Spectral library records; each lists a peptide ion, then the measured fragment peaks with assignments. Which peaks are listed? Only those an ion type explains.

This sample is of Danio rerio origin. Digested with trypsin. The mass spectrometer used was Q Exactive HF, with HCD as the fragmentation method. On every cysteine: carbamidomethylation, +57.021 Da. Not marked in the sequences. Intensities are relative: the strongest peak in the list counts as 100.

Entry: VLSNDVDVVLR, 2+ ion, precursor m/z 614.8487
175.119; I=11 (y1)
185.165; I=76 (a2)
201.124; I=5 (internal-LS)
202.084; I=5 (internal-SN)
213.159; I=31 (b2)
288.204; I=7 (y2)
317.110; I=7 (internal-SND)
387.271; I=11 (y3)
486.341; I=17 (y4)
601.367; I=25 (y5)
700.437; I=20 (y6)
815.468; I=16 (y7)
912.480; I=9 (y8-17)
929.505; I=24 (y8)
999.507; I=7 (y9-17)
1016.536; I=100 (y9)
1129.623; I=8 (y10)
Probability correct: 99%

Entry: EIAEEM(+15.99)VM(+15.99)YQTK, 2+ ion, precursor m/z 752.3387
147.112; I=16 (y1)
215.139; I=100 (a2)
225.123; I=21 (b2-18)
243.135; I=15 (b2)
248.160; I=25 (y2)
296.159; I=22 (b3-18)
539.283; I=23 (y4)
686.317; I=47 (y5)
743.838; I=51 (parent-17^2)
785.382; I=25 (y6)
868.417; I=24 (y7-64)
997.463; I=21 (y8-64)
1061.479; I=24 (y8)
1197.538; I=19 (y10-64)
1261.542; I=26 (y10)
Probability correct: 99%